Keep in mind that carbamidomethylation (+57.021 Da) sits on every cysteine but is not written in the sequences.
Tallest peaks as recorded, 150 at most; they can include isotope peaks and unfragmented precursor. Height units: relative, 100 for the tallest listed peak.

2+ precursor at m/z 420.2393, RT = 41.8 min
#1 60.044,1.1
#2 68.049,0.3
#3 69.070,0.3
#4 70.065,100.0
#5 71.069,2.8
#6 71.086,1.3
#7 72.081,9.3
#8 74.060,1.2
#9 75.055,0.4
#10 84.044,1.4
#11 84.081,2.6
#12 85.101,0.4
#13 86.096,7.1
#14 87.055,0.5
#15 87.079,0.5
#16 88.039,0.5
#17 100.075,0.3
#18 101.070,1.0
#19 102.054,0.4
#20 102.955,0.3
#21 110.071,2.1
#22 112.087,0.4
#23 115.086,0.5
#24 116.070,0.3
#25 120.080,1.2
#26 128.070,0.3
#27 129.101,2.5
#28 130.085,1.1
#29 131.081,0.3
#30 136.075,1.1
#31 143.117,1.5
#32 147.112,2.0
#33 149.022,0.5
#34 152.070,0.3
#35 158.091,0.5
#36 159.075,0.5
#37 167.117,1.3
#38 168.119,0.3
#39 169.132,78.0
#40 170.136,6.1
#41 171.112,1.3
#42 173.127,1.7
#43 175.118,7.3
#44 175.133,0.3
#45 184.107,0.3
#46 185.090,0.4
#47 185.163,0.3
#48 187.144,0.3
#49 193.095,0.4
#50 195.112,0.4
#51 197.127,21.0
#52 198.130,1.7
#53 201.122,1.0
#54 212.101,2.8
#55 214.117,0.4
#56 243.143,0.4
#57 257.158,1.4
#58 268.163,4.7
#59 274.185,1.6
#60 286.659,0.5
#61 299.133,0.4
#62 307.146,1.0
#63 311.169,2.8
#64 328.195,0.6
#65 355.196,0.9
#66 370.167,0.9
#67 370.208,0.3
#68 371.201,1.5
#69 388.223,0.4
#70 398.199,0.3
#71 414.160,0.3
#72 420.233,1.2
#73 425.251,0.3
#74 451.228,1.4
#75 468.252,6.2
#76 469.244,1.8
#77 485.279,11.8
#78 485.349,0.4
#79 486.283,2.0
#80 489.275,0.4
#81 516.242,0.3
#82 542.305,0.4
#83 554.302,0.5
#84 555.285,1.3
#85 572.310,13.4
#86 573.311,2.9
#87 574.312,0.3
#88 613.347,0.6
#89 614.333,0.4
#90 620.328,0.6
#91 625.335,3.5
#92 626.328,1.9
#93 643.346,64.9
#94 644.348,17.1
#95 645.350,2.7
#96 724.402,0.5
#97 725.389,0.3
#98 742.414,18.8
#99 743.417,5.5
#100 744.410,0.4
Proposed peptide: PVASPNVR, 99%
Formula: C36H62N12O11 | Monoisotopic mass: 838.4661 Da | Precursor mass error: -2.4 ppm | Backbone bonds with an ion: 7 of 7 | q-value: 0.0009 | Stretches of unproven order: none
Identified fragments:
ion	m/z
y1 +R	175.118
y2 +V	274.185
y3 +N	388.223
y4 +P	485.279
y4++	243.143
y5 +S	572.310
y5++	286.659
y6 +A	643.346
y7 +V	742.414
b2 +PV	197.127
b3 +A	268.163
b4 +S	355.196
y1-NH3	158.091
y2-NH3	257.158
y3-NH3	371.201
y4-NH3	468.252
y5-H2O	554.302
y5-NH3	555.285
y6-H2O	625.335
y7-H2O	724.402
y7-NH3	725.389
a2	169.132
int(AS-CO)	131.081
int(VA-CO)	143.117
int(AS)	159.075
int(VA)	171.112
int(PN-CO)	184.107
int(SP)	185.090
int(PN)	212.101
int(NV)	214.117
int(SPN)	299.133
int(PNV)	311.169
int(ASPN)	370.167
int(SPNV)	398.199
immonium S	60.044
immonium P	70.065
immonium V	72.081
immonium N	87.055
immonium R-NH3	112.087
immonium P M+1	71.069
a2 M+1	170.136
b2 M+1	198.130
y4 M+1	486.283
y5 M+1	573.311
y5 M+2	574.312
y6 M+1	644.348
y6 M+2	645.350
y7 M+1	743.417

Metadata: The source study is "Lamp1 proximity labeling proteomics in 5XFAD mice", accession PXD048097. Sample origin: Mus musculus. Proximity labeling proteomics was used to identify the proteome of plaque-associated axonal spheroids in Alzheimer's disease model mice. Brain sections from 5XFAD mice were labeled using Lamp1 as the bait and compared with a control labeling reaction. Proteins were proteolysed with trypsin. Measured on Q Exactive (HCD).